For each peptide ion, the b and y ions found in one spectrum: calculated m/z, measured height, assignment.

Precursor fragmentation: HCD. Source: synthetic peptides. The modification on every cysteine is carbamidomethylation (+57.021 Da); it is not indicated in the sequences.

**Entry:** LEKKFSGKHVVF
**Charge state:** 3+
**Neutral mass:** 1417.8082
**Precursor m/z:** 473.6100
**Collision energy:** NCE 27
m/z (Th);norm. int. (%);assignment
166.0863;90.0;y1
243.1339;15.0;b2
265.1547;24.0;y2
323.6998;3.0;b5²⁺
364.2231;2.0;y3
367.2158;1.0;b6²⁺
371.2289;2.0;b3
387.2189;2.0;y7²⁺
459.7740;3.0;b8²⁺
499.3239;4.0;b4
501.2820;3.0;y4
524.8005;6.0;y9²⁺
528.3035;13.0;b9²⁺
577.8376;99.0;b10²⁺
588.8480;36.0;y10²⁺
627.3719;100.0;b11²⁺
646.3923;3.0;b5
653.3693;24.0;y11²⁺
686.3984;2.0;y6
773.4304;3.0;y7
918.5407;2.0;b8
920.4988;3.0;y8
1048.5939;1.0;y9

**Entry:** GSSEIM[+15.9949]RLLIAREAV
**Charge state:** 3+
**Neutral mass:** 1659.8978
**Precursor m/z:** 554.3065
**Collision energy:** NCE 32
m/z (Th);norm. int. (%);assignment
118.0863;6.0;y1
145.0608;20.0;b2
189.1234;2.0;y2
329.6978;4.0;y6²⁺
361.1354;3.0;b4
389.1816;6.0;b7²⁺
445.7237;5.0;b8²⁺
474.2671;6.0;y4
520.8324;16.0;y9²⁺
545.3042;53.0;y5
594.3501;45.0;y10²⁺
650.8921;70.0;y11²⁺
658.3882;100.0;y6
672.3768;1.0;b12²⁺
715.4134;47.0;y12²⁺
736.8981;3.0;b13²⁺
758.9294;79.0;y13²⁺
771.4723;29.0;y7
777.3560;6.0;b7
884.5564;4.0;y8
890.4400;8.0;b8
1003.5241;5.0;b9

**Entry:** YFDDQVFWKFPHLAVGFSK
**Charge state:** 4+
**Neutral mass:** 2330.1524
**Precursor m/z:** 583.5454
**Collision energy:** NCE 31
m/z (Th);norm. int. (%);assignment
147.1128;28.0;y1
234.1448;32.0;y2
311.1390;28.0;b2
381.2133;8.0;y3
426.1660;8.0;b3
429.7452;28.0;y8²⁺
438.2347;28.0;y4
472.9311;4.0;y12³⁺
478.2716;36.0;y9²⁺
521.9539;12.0;y13³⁺
537.3031;32.0;y5
541.1929;8.0;b4
551.8058;32.0;y10²⁺
554.9767;4.0;y14³⁺
597.6629;12.0;y15³⁺
608.3402;68.0;y6
615.8533;48.0;y11²⁺
636.0052;20.0;y16³⁺
674.3475;100.0;y17³⁺
708.8929;56.0;y12²⁺
721.4243;44.0;y7
723.3703;92.0;y18³⁺
782.4272;84.0;y13²⁺
831.9614;28.0;y14²⁺
858.4832;16.0;y8
953.5042;12.0;y16²⁺
955.5359;56.0;y9
1011.0176;4.0;y17²⁺
1102.6044;28.0;y10
1230.6993;8.0;y11

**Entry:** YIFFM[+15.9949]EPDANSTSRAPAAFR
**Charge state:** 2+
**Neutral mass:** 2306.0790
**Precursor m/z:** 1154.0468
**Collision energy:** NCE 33
m/z (Th);norm. int. (%);assignment
175.1190;14.0;y1
277.1547;14.0;b2
322.1874;2.0;y2
393.2245;3.0;y3
424.2231;10.0;b3
561.3143;10.0;y5
571.2915;1.0;b4
589.3073;3.0;y11²⁺
624.8258;100.0;y12²⁺
632.3515;12.0;y6
718.3269;1.0;b5
730.8657;55.0;y14²⁺
795.3870;5.0;y15²⁺
847.3695;3.0;b6
875.4846;2.0;y8
976.5323;1.0;y9
1015.9731;3.0;y18²⁺
1059.4492;2.0;b8
1248.6444;12.0;y12
1460.7241;2.0;y14

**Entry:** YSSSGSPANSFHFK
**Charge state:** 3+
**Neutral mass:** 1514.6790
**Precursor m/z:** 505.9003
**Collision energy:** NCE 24
m/z (Th);norm. int. (%);assignment
147.1128;4.0;y1
251.1026;42.0;b2
294.1812;10.0;y2
333.1739;2.0;y5²⁺
390.1954;4.0;y6²⁺
431.2401;6.0;y3
474.2403;61.0;y8²⁺
517.7563;14.0;y9²⁺
546.2671;21.0;y10²⁺
569.2202;5.0;b6
578.3085;6.0;y4
589.7831;27.0;y11²⁺
633.2991;100.0;y12²⁺
665.3406;11.0;y5
676.8151;67.0;y13²⁺
737.3101;2.0;b8
779.3835;21.0;y6
850.4206;7.0;y7
947.4734;44.0;y8
1034.5054;2.0;y9
1091.5269;5.0;y10
1178.5588;1.0;y11

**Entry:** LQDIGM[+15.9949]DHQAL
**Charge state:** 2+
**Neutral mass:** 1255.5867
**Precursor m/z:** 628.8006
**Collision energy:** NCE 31
m/z (Th);norm. int. (%);assignment
132.1019;7.0;y1
203.1390;6.0;y2
242.1499;72.0;b2
331.1976;5.0;y3
357.1768;78.0;b3
468.2565;18.0;y4
563.2533;13.0;b10²⁺
583.2834;8.0;y5
787.3403;85.0;y7
900.4244;36.0;y8
1015.4513;100.0;y9

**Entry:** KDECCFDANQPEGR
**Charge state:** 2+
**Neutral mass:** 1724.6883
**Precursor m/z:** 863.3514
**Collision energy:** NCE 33
m/z (Th);norm. int. (%);assignment
175.1190;11.0;y1
232.1404;43.0;y2
244.1292;17.0;b2
361.1830;6.0;y3
373.1718;14.0;b3
458.2358;100.0;y4
533.2025;8.0;b4
586.2944;17.0;y5
693.2331;6.0;b5
700.3373;24.0;y6
771.3744;75.0;y7
840.3015;9.0;b6
886.4013;40.0;y8
955.3284;22.0;b7
1026.3656;6.0;b8
1033.4697;34.0;y9
1140.4084;5.0;b9
1193.5004;25.0;y10
1268.4670;8.0;b10
1353.5310;15.0;y11
1482.5736;6.0;y12
1597.6006;4.0;y13

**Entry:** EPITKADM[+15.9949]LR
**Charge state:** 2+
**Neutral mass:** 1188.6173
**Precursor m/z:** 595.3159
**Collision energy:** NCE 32
m/z (Th);norm. int. (%);assignment
175.1190;20.0;y1
227.1026;11.0;b2
288.2030;5.0;y2
340.1867;4.0;b3
375.2024;18.0;y6²⁺
425.7262;46.0;y7²⁺
435.2384;24.0;y3
441.2344;3.0;b4
482.2682;19.0;y8²⁺
530.7946;59.0;y9²⁺
550.2654;27.0;y4
621.3025;100.0;y5
640.3665;2.0;b6
749.3975;55.0;y6
755.3934;2.0;b7
850.4451;78.0;y7
963.5292;23.0;y8